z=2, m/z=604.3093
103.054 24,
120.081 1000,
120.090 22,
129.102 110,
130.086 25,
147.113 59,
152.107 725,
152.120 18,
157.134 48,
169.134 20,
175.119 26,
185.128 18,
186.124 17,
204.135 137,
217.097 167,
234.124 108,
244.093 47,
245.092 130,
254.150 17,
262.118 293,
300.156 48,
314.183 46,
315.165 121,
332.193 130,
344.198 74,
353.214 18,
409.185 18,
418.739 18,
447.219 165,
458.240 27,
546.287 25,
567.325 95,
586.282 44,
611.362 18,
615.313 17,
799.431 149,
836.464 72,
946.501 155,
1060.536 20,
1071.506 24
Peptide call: FNFK[Crotonyl]GVDQGK
Assignment confidence: 99%
Mods: crotonylation on K4
Calculated monoisotopic mass: 1206.6033 Da
Mass error: +0.6 ppm
Bond coverage: 8 of 9
Protein's organism: Escherichia coli
Neutral mass: 1206.604 Da
Peak annotations: y1 at 147.113; y2 at 204.135; y3 at 332.193; y4 at 447.219; y5 at 546.287; y7 at 799.431; y8 at 946.501; y9 at 1060.536; b2 at 262.118; b3 at 409.185; y1-H2O at 129.102; y1-NH3 at 130.086; y2-H2O at 186.124; y3-H2O at 314.183; y3-NH3 at 315.165; y6-NH3 at 586.282; b2-NH3 at 245.092; a2 at 234.124; internal DQ at 244.093; internal K[Crotonyl]G at 254.150; internal FK[Crotonyl] at 344.198; internal NFK[Crotonyl] at 458.240; imm F at 120.081

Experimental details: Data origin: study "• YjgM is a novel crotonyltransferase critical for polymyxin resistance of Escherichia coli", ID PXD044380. Sample source (organism): Escherichia coli. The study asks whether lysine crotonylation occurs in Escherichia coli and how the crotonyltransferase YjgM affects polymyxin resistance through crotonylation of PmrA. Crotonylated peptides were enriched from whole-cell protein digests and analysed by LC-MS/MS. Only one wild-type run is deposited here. The sample: material: whole-cell protein; genotype: wild type; extract: crotonyl-lysine peptide enrichment. Proteolysis was carried out with trypsin. Instrument and fragmentation method: Q Exactive, HCD.